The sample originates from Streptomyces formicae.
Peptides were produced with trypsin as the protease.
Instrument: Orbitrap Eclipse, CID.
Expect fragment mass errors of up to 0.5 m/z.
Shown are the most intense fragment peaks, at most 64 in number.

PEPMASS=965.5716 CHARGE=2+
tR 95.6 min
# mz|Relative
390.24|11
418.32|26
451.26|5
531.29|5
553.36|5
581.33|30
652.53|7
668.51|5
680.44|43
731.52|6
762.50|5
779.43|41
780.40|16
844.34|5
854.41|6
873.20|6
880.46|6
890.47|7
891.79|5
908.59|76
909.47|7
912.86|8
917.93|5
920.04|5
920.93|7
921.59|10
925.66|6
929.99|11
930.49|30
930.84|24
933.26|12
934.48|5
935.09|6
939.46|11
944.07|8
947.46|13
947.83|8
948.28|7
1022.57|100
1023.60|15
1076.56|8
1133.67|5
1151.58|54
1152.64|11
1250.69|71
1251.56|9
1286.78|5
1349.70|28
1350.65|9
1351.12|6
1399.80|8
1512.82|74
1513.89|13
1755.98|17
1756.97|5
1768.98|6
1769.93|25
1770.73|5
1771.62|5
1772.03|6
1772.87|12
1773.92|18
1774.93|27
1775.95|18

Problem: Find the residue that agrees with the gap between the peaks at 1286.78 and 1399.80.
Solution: They sit 113.02 apart, and that matches leucine or isoleucine (L/I) (residue mass 113.08).

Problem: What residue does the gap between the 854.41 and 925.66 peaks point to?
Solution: Gap of 71.25 observed, consistent with residue mass 71.04 for alanine (A).

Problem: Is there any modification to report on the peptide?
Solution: Yes - a TMTpro tag on the N-terminus.

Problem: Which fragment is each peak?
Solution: y_10 (1022.57), b_5 (908.59), y_14 (1512.82), y_12 (1250.69), y_11 (1151.58), b_3 (680.44), b_4 (779.43), b_2 (581.33), y_13 (1349.70), b_1 (418.32), b_14 (1755.98), b_4+i (780.40), y_10+i (1023.60), y_14+i (1513.89), a_1 (390.24), y_11+i (1152.64), y_13+i (1350.65), y_12+i (1251.56), b_7 (1076.56), b_10 (1399.80), a_3 (652.53), b_5+i (909.47), b_5-18 (890.47), y_8 (854.41), a_5 (880.46), y_9 (925.66), y_5 (531.29), b_9 (1286.78), b_14+i (1756.97), b_4-17 (762.50), a_2 (553.36), y_11-18 (1133.67)

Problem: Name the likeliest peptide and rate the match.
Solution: (tmtpro)-LYVVEPAPLIAVADR - firm, 99%

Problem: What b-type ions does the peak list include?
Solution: b1, b2, b3, b4, b5, b7, b9, b10 and b14.